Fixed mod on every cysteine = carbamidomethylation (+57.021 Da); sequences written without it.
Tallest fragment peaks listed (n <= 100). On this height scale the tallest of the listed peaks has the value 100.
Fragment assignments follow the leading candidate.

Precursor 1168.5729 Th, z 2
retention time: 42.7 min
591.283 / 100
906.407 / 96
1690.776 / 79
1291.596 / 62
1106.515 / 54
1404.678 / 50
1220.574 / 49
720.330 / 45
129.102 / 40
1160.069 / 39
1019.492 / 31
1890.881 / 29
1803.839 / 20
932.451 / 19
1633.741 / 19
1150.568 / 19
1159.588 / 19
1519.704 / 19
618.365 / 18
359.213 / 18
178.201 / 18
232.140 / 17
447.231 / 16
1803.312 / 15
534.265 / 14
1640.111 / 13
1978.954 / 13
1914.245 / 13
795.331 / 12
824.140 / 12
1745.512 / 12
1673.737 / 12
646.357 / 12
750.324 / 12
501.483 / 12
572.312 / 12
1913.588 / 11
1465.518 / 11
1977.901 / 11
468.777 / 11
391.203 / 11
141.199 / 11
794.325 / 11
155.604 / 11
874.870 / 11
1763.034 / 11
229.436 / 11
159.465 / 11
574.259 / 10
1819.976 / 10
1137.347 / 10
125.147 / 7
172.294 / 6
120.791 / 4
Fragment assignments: [(232.14, "y2 +GR"), (447.23, "y4 +SQ"), (534.27, "y5 +S"), (591.28, "y6 +G"), (720.33, "y7 +E"), (906.41, "y8 +W"), (1019.49, "y9 +I"), (1106.52, "y10 +S"), (1220.57, "y11 +N"), (1291.60, "y12 +A"), (1404.68, "y13 +L"), (1519.70, "y14 +D"), (1633.74, "y15 +N"), (1690.78, "y16 +G"), (1803.84, "y17 +I"), (1890.88, "y18 +S"), (1977.90, "y19 +S"), (359.21, "b3 +KVM"), (646.36, "b6 +SSI"), (932.45, "b9 +GND"), (574.26, "y6-NH3"), (1673.74, "y16-NH3"), (618.37, "a6"), (1160.07, "p-NH3 2+")]
Putative IDs:
#1 KVMSSIGNDLANSIWEGSSQGR, 0.99
PTMs: none
Formula: C97H158N30O35S
Monoisotopic mass: 2335.1227 Da
Precursor error: +3.7 ppm
Observed mass: 2335.131 Da
Stretches of unproven order: K1-M3, S19-Q20, G21-R22

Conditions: The sample: run type: standard. Which fragmentation method? HCD. Origin: chemical peptide synthesis.